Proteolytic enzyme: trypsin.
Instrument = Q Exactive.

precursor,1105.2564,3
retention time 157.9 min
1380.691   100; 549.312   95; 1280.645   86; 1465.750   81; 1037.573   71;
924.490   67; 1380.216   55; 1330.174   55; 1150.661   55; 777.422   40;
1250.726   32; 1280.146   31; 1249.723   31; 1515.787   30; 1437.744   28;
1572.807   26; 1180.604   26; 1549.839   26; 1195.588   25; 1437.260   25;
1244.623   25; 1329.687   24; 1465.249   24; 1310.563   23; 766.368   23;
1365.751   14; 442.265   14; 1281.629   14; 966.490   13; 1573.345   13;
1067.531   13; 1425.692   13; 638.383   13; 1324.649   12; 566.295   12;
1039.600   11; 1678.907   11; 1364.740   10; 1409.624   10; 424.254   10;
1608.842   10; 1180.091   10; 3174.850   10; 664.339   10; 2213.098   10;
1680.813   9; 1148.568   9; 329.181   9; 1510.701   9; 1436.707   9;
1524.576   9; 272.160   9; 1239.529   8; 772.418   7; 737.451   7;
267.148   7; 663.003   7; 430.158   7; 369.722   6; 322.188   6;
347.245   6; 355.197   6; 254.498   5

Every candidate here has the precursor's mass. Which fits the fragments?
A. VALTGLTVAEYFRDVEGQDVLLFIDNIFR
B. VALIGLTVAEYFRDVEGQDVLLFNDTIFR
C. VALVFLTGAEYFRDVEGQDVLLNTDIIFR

A, i.e. VALTGLTVAEYFRDVEGQDVLLFIDNIFR. The counts of b and y ions that match are 18 for A, 2 for B and 2 for C.

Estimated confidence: very high
Labelled peaks: y4 (549.312) | y21++ isotope (1280.645) | y25++ isotope (1465.750) | y8 (1037.573) | y7 (924.490) | y23++ (1380.216) | y9 (1150.661) | y6 (777.422) | y10 isotope (1250.726) | y21++ (1280.146) | y10 (1249.723) | y26++ (1515.787) | y13 (1549.839) | y20++ (1244.623) | y22++ (1329.687) | y25++ (1465.249) | y11 isotope (1365.751) | b5 (442.265) | b18-H2O++ (966.490) | b7-H2O (638.383) | y11 (1364.740) | b5-H2O (424.254) | y19++ (1180.091) | y5 (664.339) | int(LTG) (272.160) | b8-H2O (737.451) | int(EGQD) (430.158) | y2 (322.188)